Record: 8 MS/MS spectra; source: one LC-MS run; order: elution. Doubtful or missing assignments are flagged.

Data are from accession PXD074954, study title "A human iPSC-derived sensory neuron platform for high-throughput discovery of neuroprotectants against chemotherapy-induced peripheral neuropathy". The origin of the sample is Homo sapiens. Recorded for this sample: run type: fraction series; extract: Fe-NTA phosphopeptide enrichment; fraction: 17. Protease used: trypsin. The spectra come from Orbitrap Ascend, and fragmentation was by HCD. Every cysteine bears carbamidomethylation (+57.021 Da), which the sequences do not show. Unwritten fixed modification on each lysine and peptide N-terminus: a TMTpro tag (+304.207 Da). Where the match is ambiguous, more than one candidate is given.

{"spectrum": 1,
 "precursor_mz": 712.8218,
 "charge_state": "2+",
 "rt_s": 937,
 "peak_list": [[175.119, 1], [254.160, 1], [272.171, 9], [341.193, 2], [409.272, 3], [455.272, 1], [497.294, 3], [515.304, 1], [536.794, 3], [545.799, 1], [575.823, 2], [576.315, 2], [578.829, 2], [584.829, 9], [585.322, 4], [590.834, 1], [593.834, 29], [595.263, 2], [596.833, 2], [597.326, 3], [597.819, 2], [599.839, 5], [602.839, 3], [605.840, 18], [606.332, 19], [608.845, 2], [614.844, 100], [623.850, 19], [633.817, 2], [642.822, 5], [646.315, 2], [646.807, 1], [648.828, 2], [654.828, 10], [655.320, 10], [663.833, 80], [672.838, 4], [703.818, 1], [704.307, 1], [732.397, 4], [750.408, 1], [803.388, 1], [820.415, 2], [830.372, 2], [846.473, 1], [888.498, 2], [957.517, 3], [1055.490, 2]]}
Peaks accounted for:
175.119 → y1
254.160 → y2-H2O
272.171 → y2
341.193 → y3-H3PO4
497.294 → y4-H3PO4
595.263 → y4
663.833 → parent-H3PO4²⁺
703.818 → parent-H2O²⁺
704.307 → parent-NH3²⁺
732.397 → b4-H3PO4
830.372 → b4
888.498 → b5-H3PO4
1055.490 → b6-H3PO4
Call: S[Phospho]SRDRS[Phospho]PR (prob. 55%); or SS[Phospho]RDRS[Phospho]PR (prob. 45%)
The fragments leave the site open.
Protein's organism: Homo sapiens

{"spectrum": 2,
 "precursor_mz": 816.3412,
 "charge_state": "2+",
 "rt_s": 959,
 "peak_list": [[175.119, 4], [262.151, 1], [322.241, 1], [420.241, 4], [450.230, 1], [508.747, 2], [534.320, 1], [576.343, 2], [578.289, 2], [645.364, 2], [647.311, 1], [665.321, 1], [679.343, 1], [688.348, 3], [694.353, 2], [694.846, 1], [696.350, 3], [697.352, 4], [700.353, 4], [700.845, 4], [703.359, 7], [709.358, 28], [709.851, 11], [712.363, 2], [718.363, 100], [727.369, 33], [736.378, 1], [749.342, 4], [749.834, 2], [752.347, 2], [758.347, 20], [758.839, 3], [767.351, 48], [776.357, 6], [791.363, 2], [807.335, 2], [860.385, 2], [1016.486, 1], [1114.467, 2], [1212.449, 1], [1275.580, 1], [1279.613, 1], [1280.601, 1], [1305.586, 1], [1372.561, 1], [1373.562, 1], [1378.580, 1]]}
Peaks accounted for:
175.119 → y1
262.151 → y2
420.241 → b1
450.230 → y4
576.343 → b2
578.289 → y5
645.364 → b3-H3PO4
647.311 → y6-H2O
665.321 → y6
767.351 → parent-H3PO4²⁺
791.363 → y8-H3PO4
807.335 → parent-H2O²⁺
1114.467 → y10-H3PO4
1212.449 → y10
Call: DRS[Phospho]GS[Phospho]SQSTSR (prob. 80%); or DRS[Phospho]GSS[Phospho]QSTSR (prob. 15%)
The fragments leave the site open.
Protein's organism: Homo sapiens

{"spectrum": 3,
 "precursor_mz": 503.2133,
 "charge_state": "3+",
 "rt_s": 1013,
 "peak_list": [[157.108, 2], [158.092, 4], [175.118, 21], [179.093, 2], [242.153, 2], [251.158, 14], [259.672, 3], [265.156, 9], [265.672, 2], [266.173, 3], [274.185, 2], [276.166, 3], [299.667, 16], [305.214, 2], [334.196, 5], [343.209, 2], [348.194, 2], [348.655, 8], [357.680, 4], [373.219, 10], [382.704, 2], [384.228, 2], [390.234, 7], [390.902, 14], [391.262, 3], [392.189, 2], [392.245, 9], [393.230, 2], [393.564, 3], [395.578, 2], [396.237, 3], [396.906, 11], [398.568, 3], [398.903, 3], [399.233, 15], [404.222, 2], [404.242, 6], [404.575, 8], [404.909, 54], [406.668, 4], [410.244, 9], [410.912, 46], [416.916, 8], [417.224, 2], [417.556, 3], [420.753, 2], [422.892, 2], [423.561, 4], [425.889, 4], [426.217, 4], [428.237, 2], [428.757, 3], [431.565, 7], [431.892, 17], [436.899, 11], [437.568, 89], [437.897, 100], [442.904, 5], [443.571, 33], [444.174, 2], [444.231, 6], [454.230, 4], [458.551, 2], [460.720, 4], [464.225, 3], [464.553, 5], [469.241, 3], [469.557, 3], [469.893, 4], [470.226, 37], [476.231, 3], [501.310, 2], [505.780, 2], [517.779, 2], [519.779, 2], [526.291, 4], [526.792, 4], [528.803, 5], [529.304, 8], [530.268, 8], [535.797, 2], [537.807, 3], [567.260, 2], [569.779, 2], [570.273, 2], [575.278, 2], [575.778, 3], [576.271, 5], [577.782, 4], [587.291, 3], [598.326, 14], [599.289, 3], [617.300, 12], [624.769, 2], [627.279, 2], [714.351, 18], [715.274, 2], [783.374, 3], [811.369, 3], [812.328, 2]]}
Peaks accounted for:
157.108 → y1-H2O
158.092 → y1-NH3
175.118 → y1
265.156 → b2²⁺
276.166 → y2
299.667 → b3-H3PO4²⁺
305.214 → tag ion
348.194 → b4-H3PO4²⁺
348.655 → b3²⁺
357.680 → y7-H3PO4²⁺
392.245 → b1
404.222 → y3
406.668 → y7²⁺
501.310 → a2
529.304 → b2
530.268 → y5-H3PO4
598.326 → b3-H3PO4
617.300 → y6-H3PO4
714.351 → y7-H3PO4
715.274 → y6
812.328 → y7
Call: SHS[Phospho]PSGS[Phospho]QTR (prob. 90%); or SHS[Phospho]PS[Phospho]GSQTR (prob. 5%)
The fragments leave the site open.
Mods: phosphorylation on S3 and phosphorylation on S7 | Protein's organism: Homo sapiens

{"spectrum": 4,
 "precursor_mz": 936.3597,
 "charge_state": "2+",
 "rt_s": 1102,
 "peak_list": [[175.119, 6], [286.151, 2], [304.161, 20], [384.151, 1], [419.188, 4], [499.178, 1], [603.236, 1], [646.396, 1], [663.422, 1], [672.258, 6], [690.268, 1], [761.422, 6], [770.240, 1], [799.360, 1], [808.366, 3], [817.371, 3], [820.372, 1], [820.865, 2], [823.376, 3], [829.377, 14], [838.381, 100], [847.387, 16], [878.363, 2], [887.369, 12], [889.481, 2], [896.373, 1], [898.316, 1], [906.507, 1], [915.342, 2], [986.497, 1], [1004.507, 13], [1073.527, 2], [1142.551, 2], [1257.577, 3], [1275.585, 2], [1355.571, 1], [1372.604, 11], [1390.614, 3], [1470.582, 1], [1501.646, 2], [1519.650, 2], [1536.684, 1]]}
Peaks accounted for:
175.119 → y1
286.151 → y2-H2O
304.161 → y2
419.188 → y3
603.236 → y5-H3PO4
646.396 → b3
761.422 → b4
770.240 → y6-H3PO4
887.369 → parent-H3PO4²⁺
889.481 → b5
986.497 → b6-H2O
1004.507 → b6
1073.527 → b7-H3PO4
1470.582 → b10-H3PO4
Call: ANRDQDS[Phospho]S[Phospho]DDER (prob. 99%)
Mods: phosphorylation on S7 and phosphorylation on S8 | Protein's organism: Homo sapiens

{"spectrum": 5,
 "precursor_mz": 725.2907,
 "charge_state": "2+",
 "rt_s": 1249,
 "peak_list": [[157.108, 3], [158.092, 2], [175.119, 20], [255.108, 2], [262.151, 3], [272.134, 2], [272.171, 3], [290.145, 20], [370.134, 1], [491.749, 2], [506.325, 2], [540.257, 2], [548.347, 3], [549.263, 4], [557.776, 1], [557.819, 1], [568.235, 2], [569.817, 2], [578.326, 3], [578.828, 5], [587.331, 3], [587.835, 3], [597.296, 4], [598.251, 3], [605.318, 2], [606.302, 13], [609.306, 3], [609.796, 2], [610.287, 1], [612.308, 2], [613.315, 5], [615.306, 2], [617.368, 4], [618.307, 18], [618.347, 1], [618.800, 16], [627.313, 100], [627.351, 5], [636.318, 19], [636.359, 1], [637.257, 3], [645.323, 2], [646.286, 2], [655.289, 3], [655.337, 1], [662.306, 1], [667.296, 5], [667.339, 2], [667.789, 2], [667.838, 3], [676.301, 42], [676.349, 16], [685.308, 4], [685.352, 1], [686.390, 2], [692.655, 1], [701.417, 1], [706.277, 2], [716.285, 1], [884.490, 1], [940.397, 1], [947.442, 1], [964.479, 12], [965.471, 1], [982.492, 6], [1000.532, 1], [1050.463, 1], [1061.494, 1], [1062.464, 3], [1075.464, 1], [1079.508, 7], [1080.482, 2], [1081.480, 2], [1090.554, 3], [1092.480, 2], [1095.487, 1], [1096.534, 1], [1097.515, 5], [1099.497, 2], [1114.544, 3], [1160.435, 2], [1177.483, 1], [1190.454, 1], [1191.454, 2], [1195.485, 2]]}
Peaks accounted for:
157.108 → y1-H2O
158.092 → y1-NH3
175.119 → y1
272.134 → y2-H2O
290.145 → y2
548.347 → b2
568.235 → y4
617.368 → b3-H3PO4
637.257 → y5-H3PO4
676.301 → parent-H3PO4²⁺
716.285 → parent-H2O²⁺
1062.464 → b6-H3PO4
1160.435 → b6
1177.483 → b7-H3PO4
Call: SRS[Phospho]S[Phospho]YDDR (prob. 85%); or S[Phospho]RSS[Phospho]YDDR (prob. 15%)
The fragments leave the site open.
Mods: phosphorylation on S3 and phosphorylation on S4 | Protein's organism: Homo sapiens

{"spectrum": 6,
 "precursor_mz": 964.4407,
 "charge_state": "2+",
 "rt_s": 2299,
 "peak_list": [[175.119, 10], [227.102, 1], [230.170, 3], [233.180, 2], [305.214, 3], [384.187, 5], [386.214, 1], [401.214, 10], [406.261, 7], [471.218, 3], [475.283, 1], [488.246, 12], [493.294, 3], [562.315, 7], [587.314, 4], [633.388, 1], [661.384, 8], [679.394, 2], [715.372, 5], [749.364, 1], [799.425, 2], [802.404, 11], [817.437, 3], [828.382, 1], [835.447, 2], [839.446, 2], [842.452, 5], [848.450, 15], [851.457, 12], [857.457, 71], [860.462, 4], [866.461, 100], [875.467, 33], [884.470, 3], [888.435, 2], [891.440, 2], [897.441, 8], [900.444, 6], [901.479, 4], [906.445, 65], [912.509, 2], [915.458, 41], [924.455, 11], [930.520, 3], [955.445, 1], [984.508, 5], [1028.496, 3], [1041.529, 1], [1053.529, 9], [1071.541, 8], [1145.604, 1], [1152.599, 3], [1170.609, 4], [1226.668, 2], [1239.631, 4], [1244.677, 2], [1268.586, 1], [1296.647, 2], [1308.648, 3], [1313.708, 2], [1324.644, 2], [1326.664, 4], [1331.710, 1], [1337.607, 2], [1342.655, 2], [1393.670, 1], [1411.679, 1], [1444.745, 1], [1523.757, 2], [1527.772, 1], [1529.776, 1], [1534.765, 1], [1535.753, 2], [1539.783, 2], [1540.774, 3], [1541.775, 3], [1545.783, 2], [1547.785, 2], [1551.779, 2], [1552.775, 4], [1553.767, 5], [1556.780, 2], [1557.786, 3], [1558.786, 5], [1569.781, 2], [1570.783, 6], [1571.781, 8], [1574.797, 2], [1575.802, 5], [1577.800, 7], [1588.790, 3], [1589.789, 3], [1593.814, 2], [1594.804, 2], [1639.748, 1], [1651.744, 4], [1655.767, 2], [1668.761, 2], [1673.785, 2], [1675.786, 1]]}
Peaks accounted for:
175.119 → y1
305.214 → tag ion
384.187 → y3-NH3
401.214 → y3
406.261 → b1
471.218 → y4-NH3
475.283 → b2-H2O
488.246 → y4
493.294 → b2
562.315 → b3-H3PO4
587.314 → y5
661.384 → b4-H3PO4
715.372 → y6
802.404 → y7
828.382 → b5-H3PO4
915.458 → parent-H3PO4²⁺
984.508 → y9-H2O
1028.496 → b7-H3PO4
1071.541 → y10-H3PO4
1170.609 → y11-H3PO4
1268.586 → y11
1337.607 → y12-H3PO4
1342.655 → b10-H3PO4
Call: TSS[Phospho]VS[Phospho]SISQVSPER (prob. 65%); or TSS[Phospho]VSS[Phospho]ISQVSPER (prob. 30%)
The fragments leave the site open.
Protein's organism: Homo sapiens

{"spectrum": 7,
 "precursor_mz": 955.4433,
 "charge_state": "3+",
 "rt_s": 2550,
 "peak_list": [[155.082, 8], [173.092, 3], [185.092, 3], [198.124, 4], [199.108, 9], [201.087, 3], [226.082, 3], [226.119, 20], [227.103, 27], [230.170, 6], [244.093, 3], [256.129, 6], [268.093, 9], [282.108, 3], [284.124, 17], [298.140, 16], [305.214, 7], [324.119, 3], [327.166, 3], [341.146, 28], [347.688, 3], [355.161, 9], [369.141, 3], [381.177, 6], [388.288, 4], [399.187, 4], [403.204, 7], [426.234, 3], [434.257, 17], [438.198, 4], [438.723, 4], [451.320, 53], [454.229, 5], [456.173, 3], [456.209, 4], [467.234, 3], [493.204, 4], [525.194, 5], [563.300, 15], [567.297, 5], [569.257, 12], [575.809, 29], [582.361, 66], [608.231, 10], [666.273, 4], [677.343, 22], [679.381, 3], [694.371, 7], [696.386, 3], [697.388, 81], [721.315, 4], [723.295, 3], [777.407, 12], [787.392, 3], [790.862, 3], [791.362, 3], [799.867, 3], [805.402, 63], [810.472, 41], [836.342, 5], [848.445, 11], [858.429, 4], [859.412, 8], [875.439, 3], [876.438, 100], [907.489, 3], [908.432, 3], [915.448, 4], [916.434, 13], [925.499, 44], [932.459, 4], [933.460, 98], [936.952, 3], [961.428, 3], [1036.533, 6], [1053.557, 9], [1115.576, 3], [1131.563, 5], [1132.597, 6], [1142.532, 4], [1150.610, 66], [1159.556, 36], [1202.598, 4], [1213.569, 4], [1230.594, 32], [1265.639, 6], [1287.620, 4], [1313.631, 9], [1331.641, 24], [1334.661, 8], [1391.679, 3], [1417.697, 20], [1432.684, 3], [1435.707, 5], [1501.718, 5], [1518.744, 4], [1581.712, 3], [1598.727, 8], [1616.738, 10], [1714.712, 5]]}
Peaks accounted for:
155.082 → int GP
173.092 → int AT
198.124 → int PQ-CO
199.108 → int PE-CO
201.087 → int EA
226.082 → int EN-H2O
226.119 → int PQ
227.103 → int PE
244.093 → int EN
284.124 → int GPE
298.140 → int PEA
305.214 → tag ion
341.146 → int DPQ
355.161 → int AGPE
399.187 → int PEAT
434.257 → b1
451.320 → y1
454.229 → int PQDL
456.173 → int DPQD
563.300 → b2
567.297 → y7-NH3²⁺
569.257 → int PQDLD
575.809 → y7²⁺
582.361 → y2
677.343 → b3
679.381 → y3-H2O
697.388 → y3
777.407 → a4
787.392 → b4-H2O
805.402 → b4
810.472 → y4
848.445 → a5
858.429 → b5-H2O
859.412 → b5-NH3
876.438 → b5
907.489 → y5-H2O
915.448 → b6-H2O
916.434 → b6-NH3
925.499 → y5
933.460 → b6
1036.533 → y6-NH3
1053.557 → y6
1131.563 → a8
1132.597 → y7-H2O
1142.532 → b8-NH3
1150.610 → y7
1159.556 → b8
1202.598 → a9
1213.569 → b9-NH3
1230.594 → b9
1265.639 → y8
1313.631 → b10-H2O
1331.641 → b10
1334.661 → y9-H3PO4
1432.684 → b11
1435.707 → y10-H3PO4
1501.718 → b12-H3PO4
1616.738 → b13-H3PO4
1714.712 → b13
Call: EENQAGPEATTS[Phospho]DPQDLDMK (prob. 98%)
Mods: phosphorylation on S12 | Protein's organism: Homo sapiens

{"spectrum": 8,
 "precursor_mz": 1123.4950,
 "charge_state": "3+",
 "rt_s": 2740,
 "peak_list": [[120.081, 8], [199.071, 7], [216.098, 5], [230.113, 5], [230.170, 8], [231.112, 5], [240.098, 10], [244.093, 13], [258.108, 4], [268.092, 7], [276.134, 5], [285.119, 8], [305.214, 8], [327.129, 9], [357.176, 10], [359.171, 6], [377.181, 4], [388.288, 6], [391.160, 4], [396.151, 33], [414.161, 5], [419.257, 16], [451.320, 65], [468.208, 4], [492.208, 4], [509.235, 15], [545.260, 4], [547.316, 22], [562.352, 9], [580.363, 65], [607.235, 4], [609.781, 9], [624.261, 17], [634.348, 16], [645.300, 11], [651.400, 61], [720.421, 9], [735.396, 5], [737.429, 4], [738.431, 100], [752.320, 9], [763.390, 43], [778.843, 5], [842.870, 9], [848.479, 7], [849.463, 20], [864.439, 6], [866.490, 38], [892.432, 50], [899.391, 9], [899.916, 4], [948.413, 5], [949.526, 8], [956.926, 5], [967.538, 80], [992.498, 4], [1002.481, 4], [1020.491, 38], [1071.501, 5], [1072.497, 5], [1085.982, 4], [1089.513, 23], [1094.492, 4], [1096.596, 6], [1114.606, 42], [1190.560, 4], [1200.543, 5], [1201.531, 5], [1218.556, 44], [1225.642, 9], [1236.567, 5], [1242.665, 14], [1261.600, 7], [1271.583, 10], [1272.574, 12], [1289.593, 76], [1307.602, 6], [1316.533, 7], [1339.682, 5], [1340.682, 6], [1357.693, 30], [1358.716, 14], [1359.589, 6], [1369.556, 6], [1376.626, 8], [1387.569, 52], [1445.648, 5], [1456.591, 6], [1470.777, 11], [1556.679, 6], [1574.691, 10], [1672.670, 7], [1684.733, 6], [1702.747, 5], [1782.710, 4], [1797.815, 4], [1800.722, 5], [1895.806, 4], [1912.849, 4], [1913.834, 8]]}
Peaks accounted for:
120.081 → imm F
216.098 → int QS
230.113 → int TQ
240.098 → int EQ-H2O
244.093 → int DQ
258.108 → int EQ
276.134 → int QF
305.214 → tag ion
357.176 → int QLD
359.171 → int QFT-H2O
377.181 → int QFT
391.160 → int DQF
419.257 → b1
451.320 → y1
492.208 → int DQFT
547.316 → b2
562.352 → y2-H2O
580.363 → y2
634.348 → b3
651.400 → y3
720.421 → y4-H2O
735.396 → a4
738.431 → y4
763.390 → b4
848.479 → y5-H2O
849.463 → y5-NH3
864.439 → y12²⁺
866.490 → y5
892.432 → b5
949.526 → y6-H2O
967.538 → y6
992.498 → a6
1002.481 → b6-H2O
1020.491 → b6
1089.513 → b7-H3PO4
1096.596 → y7-H2O
1114.606 → y7
1218.556 → b8-H3PO4
1225.642 → y8-NH3
1242.665 → y8
1289.593 → b9-H3PO4
1316.533 → b8
1339.682 → y9-H2O
1340.682 → y9-H2O isotope
1357.693 → y9
1369.556 → b9-H2O
1376.626 → b10-H3PO4
1387.569 → b9
1456.591 → b10-H2O
1470.777 → y10
1672.670 → b12-H3PO4
1684.733 → parent²⁺
1800.722 → b13-H3PO4
Call: NQSEEQS[Phospho]EASS[Phospho]EQLDQFTQSAEK (prob. 95%)
Mods: phosphorylation on S7 and phosphorylation on S11 | Protein's organism: Homo sapiens